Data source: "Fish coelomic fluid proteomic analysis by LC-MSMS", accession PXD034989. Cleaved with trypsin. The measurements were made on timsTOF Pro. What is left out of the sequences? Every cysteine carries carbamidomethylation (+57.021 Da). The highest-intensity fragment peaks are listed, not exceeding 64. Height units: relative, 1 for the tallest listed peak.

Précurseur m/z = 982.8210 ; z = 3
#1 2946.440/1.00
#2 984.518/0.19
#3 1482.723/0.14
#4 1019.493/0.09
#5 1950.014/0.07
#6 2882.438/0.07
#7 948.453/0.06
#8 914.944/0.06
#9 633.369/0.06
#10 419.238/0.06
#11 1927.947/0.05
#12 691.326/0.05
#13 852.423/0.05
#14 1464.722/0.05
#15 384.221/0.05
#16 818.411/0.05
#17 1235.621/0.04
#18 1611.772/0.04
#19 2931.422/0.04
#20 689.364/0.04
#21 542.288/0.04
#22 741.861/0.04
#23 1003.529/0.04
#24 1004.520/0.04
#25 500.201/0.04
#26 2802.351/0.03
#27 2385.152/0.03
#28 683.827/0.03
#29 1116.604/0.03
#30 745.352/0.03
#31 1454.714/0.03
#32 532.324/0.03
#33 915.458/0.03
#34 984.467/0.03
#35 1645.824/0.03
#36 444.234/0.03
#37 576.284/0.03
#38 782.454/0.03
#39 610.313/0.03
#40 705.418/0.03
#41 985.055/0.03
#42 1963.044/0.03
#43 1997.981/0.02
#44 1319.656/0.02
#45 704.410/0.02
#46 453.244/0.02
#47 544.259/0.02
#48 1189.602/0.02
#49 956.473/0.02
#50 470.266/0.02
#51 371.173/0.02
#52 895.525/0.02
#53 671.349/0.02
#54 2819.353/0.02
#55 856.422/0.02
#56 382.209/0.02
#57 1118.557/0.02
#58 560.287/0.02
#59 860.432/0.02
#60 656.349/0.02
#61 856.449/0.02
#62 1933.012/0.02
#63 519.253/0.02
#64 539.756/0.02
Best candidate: KVGGGYGSTQSTIM(+15.99)VFQAVAEYWSHVK
Reliability: good, 90%
Lower-ranked matches: none
Share of listed intensity explained: 51%
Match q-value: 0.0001
Measured neutral mass: 2945.441 Da
Residues whose order the peaks leave open: K1-Y6, G7-V15, F16-Q17, E21-Y22, S24-K27
Fragment matches: 382.209 -> b5-NH3 | 453.244 -> y4-NH3 | 470.266 -> y4 | 656.349 -> y5 | 741.861 -> b15 2+ | 914.944 -> b18 2+ | 948.453 -> y7 | 1019.493 -> y8 | 1118.557 -> y9 | 1189.602 -> y10 | 1319.656 -> b14-CH4SO | 1464.722 -> y12 | 1482.723 -> b15 | 1611.772 -> b16-H2O | 1927.947 -> b19 | 2385.152 -> y21 | 2946.440 -> precursor